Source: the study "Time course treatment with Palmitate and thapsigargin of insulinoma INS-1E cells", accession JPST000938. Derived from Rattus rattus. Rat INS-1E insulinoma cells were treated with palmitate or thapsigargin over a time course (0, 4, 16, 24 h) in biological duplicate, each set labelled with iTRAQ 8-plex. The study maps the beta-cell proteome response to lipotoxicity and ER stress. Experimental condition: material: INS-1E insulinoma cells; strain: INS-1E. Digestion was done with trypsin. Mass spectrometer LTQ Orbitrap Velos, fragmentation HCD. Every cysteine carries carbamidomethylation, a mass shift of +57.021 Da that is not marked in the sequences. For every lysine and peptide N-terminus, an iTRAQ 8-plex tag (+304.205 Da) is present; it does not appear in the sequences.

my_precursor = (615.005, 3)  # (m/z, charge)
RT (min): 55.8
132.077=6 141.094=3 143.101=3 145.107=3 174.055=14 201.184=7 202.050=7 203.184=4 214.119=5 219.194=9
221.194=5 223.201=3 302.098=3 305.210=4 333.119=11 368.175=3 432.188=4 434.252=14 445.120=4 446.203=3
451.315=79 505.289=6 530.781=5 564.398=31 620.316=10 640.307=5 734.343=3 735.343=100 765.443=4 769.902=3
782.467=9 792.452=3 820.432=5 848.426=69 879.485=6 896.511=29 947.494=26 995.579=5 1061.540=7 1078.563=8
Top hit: EADDIVNW[+31.9898]LK
Reliability: 90%
Modified residues: dioxidation on W8
Elemental formula: C68[13C]14H131N19[15N]2O26
Calculated monoisotopic mass: 1841.9985 Da
Explained intensity: 82%
Cleavages seen: 9 of 9
Source protein: Protein disulfide-isomerase (P4hb, P04785)
Location: 123-132
Peaks accounted for:
132.077=6 [unassigned] 141.094=3 [unassigned] 143.101=3 [unassigned] 145.107=3 [unassigned] 174.055=14 [unassigned] 201.184=7 [unassigned] 202.050=7 [unassigned] 203.184=4 [unassigned] 214.119=5 [int VN] 219.194=9 [unassigned]
221.194=5 [unassigned] 223.201=3 [unassigned] 302.098=3 [int ADD] 305.210=4 [cleaved tag] 333.119=11 [int NW[+31.9898]] 368.175=3 [unassigned] 432.188=4 [int VNW[+31.9898]] 434.252=14 [b1] 445.120=4 [unassigned] 446.203=3 [int NW[+31.9898]L]
451.315=79 [y1] 505.289=6 [b2] 530.781=5 [unassigned] 564.398=31 [y2] 620.316=10 [b3] 640.307=5 [unassigned] 734.343=3 [unassigned] 735.343=100 [b4] 765.443=4 [y3-NH3] 769.902=3 [unassigned]
782.467=9 [y3] 792.452=3 [unassigned] 820.432=5 [a5] 848.426=69 [b5] 879.485=6 [y4-NH3] 896.511=29 [y4] 947.494=26 [b6] 995.579=5 [y5] 1061.540=7 [b7] 1078.563=8 [unassigned]